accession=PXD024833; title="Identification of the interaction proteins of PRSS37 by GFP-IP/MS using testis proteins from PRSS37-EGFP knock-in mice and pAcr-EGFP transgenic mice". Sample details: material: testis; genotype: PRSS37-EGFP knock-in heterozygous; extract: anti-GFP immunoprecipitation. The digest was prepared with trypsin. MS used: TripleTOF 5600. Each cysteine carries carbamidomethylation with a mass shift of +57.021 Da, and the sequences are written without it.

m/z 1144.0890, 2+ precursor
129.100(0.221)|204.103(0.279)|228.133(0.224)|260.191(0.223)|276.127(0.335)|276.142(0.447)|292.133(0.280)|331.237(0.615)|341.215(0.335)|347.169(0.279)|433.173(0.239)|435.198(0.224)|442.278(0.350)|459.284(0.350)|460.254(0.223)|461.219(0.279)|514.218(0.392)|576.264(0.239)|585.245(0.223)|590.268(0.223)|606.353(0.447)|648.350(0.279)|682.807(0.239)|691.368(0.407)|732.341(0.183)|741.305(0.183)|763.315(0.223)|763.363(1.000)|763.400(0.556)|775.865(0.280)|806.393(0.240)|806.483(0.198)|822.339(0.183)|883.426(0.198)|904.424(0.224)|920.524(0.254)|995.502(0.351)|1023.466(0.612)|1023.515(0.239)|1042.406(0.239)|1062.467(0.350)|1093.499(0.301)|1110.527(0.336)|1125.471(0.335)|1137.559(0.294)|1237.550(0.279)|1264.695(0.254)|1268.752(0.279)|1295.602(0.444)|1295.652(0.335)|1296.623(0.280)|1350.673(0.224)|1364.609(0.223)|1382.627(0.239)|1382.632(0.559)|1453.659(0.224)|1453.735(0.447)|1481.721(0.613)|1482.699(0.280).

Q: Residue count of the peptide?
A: Residues: 21.

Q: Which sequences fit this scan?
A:
1. AVTGYRDPYSGQSVSLFQALK (confidence 0.99)

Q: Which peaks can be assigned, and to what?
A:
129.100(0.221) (?)|204.103(0.279) (?)|228.133(0.224) (?)|260.191(0.223) (?)|276.127(0.335) (?)|276.142(0.447) (?)|292.133(0.280) (?)|331.237(0.615) (y3)|341.215(0.335) (?)|347.169(0.279) (?)|433.173(0.239) (?)|435.198(0.224) (internal YRD)|442.278(0.350) (?)|459.284(0.350) (y4)|460.254(0.223) (internal LFQA)|461.219(0.279) (?)|514.218(0.392) (?)|576.264(0.239) (?)|585.245(0.223) (?)|590.268(0.223) (?)|606.353(0.447) (y5)|648.350(0.279) (b6)|682.807(0.239) (b13-18^2)|691.368(0.407) (?)|732.341(0.183) (b14-18^2)|741.305(0.183) (?)|763.315(0.223) (?)|763.363(1.000) (b7)|763.400(0.556) (?)|775.865(0.280) (b15-18^2)|806.393(0.240) (?)|806.483(0.198) (y7)|822.339(0.183) (?)|883.426(0.198) (?)|904.424(0.224) (?)|920.524(0.254) (?)|995.502(0.351) (?)|1023.466(0.612) (?)|1023.515(0.239) (?)|1042.406(0.239) (?)|1062.467(0.350) (?)|1093.499(0.301) (b10-17)|1110.527(0.336) (b10)|1125.471(0.335) (?)|1137.559(0.294) (?)|1237.550(0.279) (?)|1264.695(0.254) (y12)|1268.752(0.279) (?)|1295.602(0.444) (b12)|1295.652(0.335) (?)|1296.623(0.280) (?)|1350.673(0.224) (?)|1364.609(0.223) (b13-18)|1382.627(0.239) (?)|1382.632(0.559) (b13)|1453.659(0.224) (?)|1453.735(0.447) (?)|1481.721(0.613) (b14)|1482.699(0.280) (?).

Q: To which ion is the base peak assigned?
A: The signal at m/z 763.363 is annotated b7: the first 7 residues (AVTGYRD), charge 1+.